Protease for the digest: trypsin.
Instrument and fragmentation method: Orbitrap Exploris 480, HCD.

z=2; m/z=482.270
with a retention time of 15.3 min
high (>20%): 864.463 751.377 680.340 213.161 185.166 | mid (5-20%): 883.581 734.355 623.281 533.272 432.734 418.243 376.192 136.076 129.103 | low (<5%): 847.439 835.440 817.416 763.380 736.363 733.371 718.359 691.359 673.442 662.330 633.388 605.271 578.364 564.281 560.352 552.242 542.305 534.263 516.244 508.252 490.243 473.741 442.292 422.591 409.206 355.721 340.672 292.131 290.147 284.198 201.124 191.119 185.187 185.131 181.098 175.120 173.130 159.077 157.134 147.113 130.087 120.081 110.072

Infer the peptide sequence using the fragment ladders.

The precursor at m/z 482.270 with charge 2+ has a neutral mass of 962.525 Da.

In the y series, reading runs from the C-terminus and begins at water plus a proton (19.018):
y1 147.113: +128.095 = K
y3 418.243: +271.130 = a mass that would fit D + R
y4 533.272: +115.029 = D
y5 680.340: +147.068 = F
y6 751.377: +71.037 = A
y7 864.463: +113.086 = L/I
End of the y ladder to MH+: 99.07 = V

b ions, from the N-terminus, starting at a proton (1.007):
b2 213.161: +212.154 = a mass that would fit L/I + V
b3 284.198: +71.037 = A
b? 817.416: +533.218 = unidentified residues
The last b ion falls 128.11 short of MH+ minus water, which corresponds to K

The steps fix VLAFD[271.130]K, where a mass stands for residues that they leave open. I and L are not distinguished.

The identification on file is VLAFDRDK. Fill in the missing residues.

RD weighs 271.128, for the gap of 271.130.
Total: 962.519 Da calculated, 962.525 Da from the precursor.

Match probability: 99%
Peaks accounted for: Imm-F (120.081); y1-H2O (129.103); y1-NH3 (130.087); y1 (147.113); internal-LA-CO (157.134); internal-LA (185.131); a2 (185.166); b2 (213.161); b3 (284.198); y5++ (340.672); y6++ (376.192); y3 (418.243); y7++ (432.734); internal-AFDR (490.243); y4-NH3 (516.244); y4 (533.272); y5-H2O (662.330); y5 (680.340); y6-H2O (733.371); y6-NH3 (734.355); y6 (751.377); b7 (817.416); y7-NH3 (847.439); y7 (864.463)
Probably mixed in: YQSGKPIISGLKR, charge 3, m/z 482.96; its peaks: y1 (175.120); b2 (292.131); y5 (560.352); b5 (564.281); y6 (673.442); y8 (883.581)